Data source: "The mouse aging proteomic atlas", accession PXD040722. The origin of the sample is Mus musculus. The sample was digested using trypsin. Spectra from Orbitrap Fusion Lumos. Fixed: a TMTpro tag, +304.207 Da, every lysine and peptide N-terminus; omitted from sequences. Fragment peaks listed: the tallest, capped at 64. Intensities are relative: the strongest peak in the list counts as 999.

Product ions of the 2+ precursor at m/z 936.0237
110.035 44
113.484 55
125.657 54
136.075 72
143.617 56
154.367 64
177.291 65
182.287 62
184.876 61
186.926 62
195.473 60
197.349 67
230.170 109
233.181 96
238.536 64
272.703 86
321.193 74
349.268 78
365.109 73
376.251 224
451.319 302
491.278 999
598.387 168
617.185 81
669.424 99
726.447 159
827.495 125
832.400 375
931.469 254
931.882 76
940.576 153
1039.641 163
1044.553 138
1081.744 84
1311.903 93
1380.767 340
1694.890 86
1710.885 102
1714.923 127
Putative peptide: ADPEDVITGAFK [0.99]
Modifications: only the fixed ones; Chemical formula: C72[13C]14H137N15[15N]4O26; Calculated monoisotopic mass: 1870.0333 Da; Error: -0.3 ppm; Bond coverage: 9 of 11; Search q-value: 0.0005; Observed mass: 1870.033 Da; Peptide ends: one end was not made by the enzyme; Order taken from the database: P3-D5
Annotation:
ion	m/z
y1	451.319
y2	598.387
y3	669.424
y4	726.447
y5	827.495
y6	940.576
y7	1039.641
y10	1380.767
b1	376.251
b2	491.278
b5	832.400
b6	931.469
b7	1044.553